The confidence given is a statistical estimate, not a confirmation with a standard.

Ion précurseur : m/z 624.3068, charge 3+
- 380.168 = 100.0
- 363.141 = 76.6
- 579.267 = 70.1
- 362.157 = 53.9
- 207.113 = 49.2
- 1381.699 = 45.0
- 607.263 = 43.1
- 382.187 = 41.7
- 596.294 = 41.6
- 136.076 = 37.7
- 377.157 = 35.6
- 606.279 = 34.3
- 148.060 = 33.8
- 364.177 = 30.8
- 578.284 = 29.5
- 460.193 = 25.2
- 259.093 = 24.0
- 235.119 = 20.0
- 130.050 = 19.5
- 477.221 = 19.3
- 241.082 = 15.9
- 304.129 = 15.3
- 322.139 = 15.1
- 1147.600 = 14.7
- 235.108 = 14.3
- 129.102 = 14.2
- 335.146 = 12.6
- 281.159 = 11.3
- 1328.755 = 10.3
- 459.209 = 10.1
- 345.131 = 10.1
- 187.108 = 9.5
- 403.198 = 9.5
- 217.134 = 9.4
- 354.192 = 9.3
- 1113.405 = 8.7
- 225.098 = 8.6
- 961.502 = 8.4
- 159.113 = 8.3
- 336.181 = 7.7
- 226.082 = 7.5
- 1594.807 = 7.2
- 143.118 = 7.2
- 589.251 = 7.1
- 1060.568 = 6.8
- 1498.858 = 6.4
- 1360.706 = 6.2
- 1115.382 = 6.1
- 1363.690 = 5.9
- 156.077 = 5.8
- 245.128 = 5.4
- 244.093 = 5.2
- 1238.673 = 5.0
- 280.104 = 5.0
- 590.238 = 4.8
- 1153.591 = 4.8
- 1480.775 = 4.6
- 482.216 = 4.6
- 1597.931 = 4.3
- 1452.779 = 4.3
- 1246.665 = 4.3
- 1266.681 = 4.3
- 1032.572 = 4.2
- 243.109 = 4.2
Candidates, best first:
1. AYSVFKKEAELDVNEE | 0.99
Modifications: none
Molecular formula: C83H127N19O30
Calculated monoisotopic mass: 1869.8996 Da
Precursor mass error: -0.6 ppm
Protein's organism: Homo sapiens
Observed mass: 1869.899 Da
Ion assignments: y1-H2O (130.050); imm. Y (136.076); y1 (148.060); a2 (207.113); b2 (235.108); y2-H2O (259.093); b3-H2O (304.129); b3 (322.139); b4-H2O (403.198); y10-H2O++ (579.267); b10 (1153.591); a11 (1238.673); b11 (1266.681); b12-H2O (1363.690); b12 (1381.699); a13 (1452.779); b13 (1480.775); b14 (1594.807)

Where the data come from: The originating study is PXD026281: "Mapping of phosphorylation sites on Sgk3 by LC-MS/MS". The sample is from Homo sapiens. Sample conditions: strain: HEK 293T cells (expression host); material: purified recombinant Sgk3 protein; extract: GluC digest. Enzyme: Glu-C. Acquisition was done on Q Exactive. The software merged each recognised isotope cluster into one peak at charge 1.